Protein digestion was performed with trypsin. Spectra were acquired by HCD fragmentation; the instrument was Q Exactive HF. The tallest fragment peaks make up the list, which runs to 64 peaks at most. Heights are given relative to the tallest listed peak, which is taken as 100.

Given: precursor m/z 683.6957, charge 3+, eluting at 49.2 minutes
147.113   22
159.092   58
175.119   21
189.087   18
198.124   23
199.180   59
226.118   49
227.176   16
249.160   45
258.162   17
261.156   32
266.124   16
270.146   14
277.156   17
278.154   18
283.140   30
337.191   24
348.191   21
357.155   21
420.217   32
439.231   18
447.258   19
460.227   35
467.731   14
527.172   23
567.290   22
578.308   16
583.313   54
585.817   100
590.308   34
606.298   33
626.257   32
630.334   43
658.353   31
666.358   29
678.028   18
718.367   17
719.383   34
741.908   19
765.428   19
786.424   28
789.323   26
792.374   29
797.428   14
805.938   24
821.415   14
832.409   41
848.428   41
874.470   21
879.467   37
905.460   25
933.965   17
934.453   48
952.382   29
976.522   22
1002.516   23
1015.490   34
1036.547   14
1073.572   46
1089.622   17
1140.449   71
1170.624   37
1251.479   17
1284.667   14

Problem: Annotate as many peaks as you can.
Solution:
mz,ion
175.12,y1+ +R
420.22,y4+ +GTS
606.30,y5+ +W
719.38,y6+ +L
848.43,y7+ +E
1170.62,y10+ +PPK
585.82,y10++
1284.67,y11+ +N
741.91,y13++ +VV
805.94,y14++ +Q
874.47,y15++ +H
583.31,y15+++
189.09,b2+ +ST
439.23,b4+ +IH
567.29,b5+ +Q
666.36,b6+ +V
765.43,b7+ +V
879.47,b8+ +N
976.52,b9+ +P
1073.57,b10+ +P
797.43,y14-NH3++
678.03,p-NH3+++
159.09,Imm-W

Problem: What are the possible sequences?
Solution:
1. STIHQVVNPPKELWGTSR | 99%